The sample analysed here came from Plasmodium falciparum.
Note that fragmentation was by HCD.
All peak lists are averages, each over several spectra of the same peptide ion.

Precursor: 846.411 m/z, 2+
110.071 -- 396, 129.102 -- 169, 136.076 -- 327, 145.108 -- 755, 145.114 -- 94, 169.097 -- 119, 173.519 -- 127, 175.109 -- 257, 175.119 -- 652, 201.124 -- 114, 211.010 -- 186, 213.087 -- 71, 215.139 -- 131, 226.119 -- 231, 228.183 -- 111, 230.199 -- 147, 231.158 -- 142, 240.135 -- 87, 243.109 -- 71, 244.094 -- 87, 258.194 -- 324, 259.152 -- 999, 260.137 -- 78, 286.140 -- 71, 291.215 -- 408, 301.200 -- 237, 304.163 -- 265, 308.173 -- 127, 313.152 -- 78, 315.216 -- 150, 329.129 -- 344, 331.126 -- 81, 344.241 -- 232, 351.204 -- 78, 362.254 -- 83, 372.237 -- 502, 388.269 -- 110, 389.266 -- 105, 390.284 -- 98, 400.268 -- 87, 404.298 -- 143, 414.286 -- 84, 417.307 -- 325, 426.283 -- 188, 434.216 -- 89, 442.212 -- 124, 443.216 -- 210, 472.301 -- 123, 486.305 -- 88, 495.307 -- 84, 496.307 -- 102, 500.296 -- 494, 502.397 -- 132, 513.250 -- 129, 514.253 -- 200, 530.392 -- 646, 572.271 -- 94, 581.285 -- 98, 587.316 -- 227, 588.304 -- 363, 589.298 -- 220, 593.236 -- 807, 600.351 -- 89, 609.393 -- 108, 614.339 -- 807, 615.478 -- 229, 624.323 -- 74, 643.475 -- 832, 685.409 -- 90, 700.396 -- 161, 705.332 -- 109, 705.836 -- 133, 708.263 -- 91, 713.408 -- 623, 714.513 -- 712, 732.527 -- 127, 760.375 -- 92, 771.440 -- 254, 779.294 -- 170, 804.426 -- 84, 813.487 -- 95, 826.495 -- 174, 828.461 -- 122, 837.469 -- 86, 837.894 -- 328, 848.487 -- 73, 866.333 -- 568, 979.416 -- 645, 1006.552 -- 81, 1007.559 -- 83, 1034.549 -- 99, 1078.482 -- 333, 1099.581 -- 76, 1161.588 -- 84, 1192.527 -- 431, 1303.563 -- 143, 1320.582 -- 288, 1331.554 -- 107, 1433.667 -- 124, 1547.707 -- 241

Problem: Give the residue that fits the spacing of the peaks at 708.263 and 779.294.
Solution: The spacing of 71.031 matches alanine (A), whose residue mass is 71.037.

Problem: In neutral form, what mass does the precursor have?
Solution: Neutral mass = 2 × (m/z − 1.00728) = 1690.807 Da.

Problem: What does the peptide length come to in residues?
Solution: 13 amino acid residues.

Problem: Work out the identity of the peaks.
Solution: y1+ = 175.12, y2+ = 304.16, y4+ = 593.24, y5+ = 708.26, y6+ = 779.29, y7+ = 866.33, y8+ = 979.42, y9+ = 1078.48, y10+ = 1192.53, y11+ = 1320.58, y12+ = 1433.67, b1+ = 259.15, b2+ = 372.24, b3+ = 500.30, b4+ = 614.34, b5+ = 713.41, b6+ = 826.50, b9+ = 1099.58, y11-NH3+ = 1303.56, a1+ = 231.16, a2+ = 344.24, a3+ = 472.30, a5+ = 685.41, parent-NH3++ = 837.89, int(LS) = 201.12, int(QN) = 243.11, intact tag = 145.11

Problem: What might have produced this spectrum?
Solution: (+144.10)-NIQNVLSADC(+57.02)EER (0.99)

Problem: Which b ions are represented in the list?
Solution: b1, b2, b3, b4, b5, b6 and b9.

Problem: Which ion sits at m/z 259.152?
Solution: The identity of the m/z 259.152 peak is b1+: the first residue (N), charge 1+.

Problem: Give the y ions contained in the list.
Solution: y1, y2, y4, y5, y6, y7, y8, y9, y10, y11 and y12.